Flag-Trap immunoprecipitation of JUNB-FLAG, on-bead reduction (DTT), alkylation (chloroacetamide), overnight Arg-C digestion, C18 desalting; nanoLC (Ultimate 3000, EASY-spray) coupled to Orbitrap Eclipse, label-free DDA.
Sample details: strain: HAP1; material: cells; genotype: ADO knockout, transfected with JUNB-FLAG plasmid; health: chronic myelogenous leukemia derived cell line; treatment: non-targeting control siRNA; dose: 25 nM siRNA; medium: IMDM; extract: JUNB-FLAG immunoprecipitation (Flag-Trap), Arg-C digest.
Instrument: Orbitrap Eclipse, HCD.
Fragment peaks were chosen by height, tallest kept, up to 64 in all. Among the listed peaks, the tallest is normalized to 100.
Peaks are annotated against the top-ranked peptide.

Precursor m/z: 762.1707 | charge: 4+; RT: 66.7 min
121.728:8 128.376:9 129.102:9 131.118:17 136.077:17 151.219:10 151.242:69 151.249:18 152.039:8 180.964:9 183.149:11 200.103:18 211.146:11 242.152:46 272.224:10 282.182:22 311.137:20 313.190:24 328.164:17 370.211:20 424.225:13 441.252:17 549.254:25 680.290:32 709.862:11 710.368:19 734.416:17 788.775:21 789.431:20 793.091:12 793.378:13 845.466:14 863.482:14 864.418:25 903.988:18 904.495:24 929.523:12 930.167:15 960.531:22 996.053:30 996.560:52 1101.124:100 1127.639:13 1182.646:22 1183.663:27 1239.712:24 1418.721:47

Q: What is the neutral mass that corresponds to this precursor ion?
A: Neutral mass: 3044.654 Da; formula: (m/z − 1.00728) × 4.

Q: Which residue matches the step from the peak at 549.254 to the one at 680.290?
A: Gap: 131.036 | Match: methionine (M) | Residue mass: 131.040

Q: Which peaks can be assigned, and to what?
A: 1101.124 y19 2+ | 996.560 y17 2+ isotope | 1418.721 y12 | 242.152 b2 | 680.290 y5 | 996.053 y17 2+ | 549.254 y4 | 864.418 y7 | 1239.712 b11 | 904.495 y15 2+ isotope | 313.190 int AQL | 960.531 y16 2+ | 1182.646 y20 2+ | 282.182 int PIA | 788.775 y20 3+ | 370.211 b3 | 710.368 y12 2+ isotope | 200.103 int QA | 903.988 y15 2+ | 328.164 int QQA | 734.416 y19 3+ | 136.077 Imm-Y | 441.252 b4 | 845.466 b7 | 424.225 b4-NH3 | 793.378 y6 | 709.862 y12 2+ | 183.149 int PI-CO | 211.146 int PI

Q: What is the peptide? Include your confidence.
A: LQQAQLYPIAIFIKPKSIEALMEMNR
Est. probability: 99%

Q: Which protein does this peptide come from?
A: Disks large homolog 3 (DLG3, Q92796), residues 731 to 756.